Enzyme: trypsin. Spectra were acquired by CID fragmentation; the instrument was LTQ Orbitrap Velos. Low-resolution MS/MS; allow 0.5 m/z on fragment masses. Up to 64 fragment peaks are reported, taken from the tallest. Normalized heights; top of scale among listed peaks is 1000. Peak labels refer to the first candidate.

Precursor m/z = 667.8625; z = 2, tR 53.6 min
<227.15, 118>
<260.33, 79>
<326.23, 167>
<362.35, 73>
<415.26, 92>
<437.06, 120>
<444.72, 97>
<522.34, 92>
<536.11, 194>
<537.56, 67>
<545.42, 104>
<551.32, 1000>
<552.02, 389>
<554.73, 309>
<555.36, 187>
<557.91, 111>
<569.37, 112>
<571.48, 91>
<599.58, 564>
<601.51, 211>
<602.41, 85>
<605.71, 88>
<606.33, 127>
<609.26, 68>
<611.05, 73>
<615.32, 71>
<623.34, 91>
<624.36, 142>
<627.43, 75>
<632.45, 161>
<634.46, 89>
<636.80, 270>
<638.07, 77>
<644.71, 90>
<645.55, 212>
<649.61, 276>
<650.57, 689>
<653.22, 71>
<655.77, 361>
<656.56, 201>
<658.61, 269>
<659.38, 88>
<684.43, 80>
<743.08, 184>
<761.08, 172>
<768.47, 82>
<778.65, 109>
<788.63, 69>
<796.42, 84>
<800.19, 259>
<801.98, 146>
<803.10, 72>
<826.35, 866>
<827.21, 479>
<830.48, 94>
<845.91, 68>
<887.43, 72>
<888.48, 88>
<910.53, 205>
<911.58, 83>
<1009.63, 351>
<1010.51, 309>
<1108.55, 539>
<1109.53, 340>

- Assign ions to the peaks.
  260.33 y2 +LK | 552.02 y4 +YE | 796.42 y6 +DE | 910.53 y7 +N | 1009.63 y8 +V | 1108.55 y9 +V | 554.73 y9(2+) | 227.15 b2 +LL | 326.23 b3 +V | 522.34 b5-NH3 | 911.58 y7+i | 1109.53 y9+i

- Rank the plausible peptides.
  LLVVNDEYELK
ID confidence: confident, 98%

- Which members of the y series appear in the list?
  y2, y4, y6, y7, y8 and y9.